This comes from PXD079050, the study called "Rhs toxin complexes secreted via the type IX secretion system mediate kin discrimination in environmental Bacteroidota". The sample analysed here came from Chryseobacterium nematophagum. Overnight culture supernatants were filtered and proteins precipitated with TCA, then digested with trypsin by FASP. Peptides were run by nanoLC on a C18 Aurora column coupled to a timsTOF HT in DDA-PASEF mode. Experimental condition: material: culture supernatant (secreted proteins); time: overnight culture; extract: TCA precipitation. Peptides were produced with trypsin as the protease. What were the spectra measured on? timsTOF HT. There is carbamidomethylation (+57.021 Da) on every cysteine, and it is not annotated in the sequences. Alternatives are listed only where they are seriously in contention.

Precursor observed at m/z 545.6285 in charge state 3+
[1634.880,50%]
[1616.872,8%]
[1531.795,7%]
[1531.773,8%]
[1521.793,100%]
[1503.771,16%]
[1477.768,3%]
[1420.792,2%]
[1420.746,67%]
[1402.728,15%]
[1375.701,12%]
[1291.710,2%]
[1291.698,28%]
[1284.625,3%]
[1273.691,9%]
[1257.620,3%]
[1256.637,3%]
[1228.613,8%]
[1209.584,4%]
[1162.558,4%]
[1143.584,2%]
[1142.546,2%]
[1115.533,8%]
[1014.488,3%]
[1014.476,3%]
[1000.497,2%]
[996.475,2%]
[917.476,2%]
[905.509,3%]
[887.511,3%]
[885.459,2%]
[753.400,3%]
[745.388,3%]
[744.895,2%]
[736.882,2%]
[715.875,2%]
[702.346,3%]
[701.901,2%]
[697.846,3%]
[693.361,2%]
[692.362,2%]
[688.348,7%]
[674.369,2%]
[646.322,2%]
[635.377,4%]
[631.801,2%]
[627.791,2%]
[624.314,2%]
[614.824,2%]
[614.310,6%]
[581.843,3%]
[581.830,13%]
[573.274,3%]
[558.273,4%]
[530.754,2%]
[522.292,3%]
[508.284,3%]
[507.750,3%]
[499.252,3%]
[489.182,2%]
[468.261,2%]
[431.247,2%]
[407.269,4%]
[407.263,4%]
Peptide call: LTEEEKNRLN(+0.98)FLK
ID confidence: high
Mods: deamidation on N10 | Precursor error: -2.4 ppm | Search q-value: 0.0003 | Observed mass: 1633.864 Da
Fragment assignments: y3 407.263 | internal TEEE 489.182 | y4 522.292 | y9^2 581.830 | b10^2 614.824 | y5 635.377 | b11^2 688.348 | b12^2 744.895 | y7 905.509 | b8 1000.497 | b10 1228.613 | y10-H2O 1273.691 | y10 1291.698 | b11 1375.701 | y11-H2O 1402.728 | y11 1420.746 | y12-H2O 1503.771 | y12 1521.793 | prec 1634.880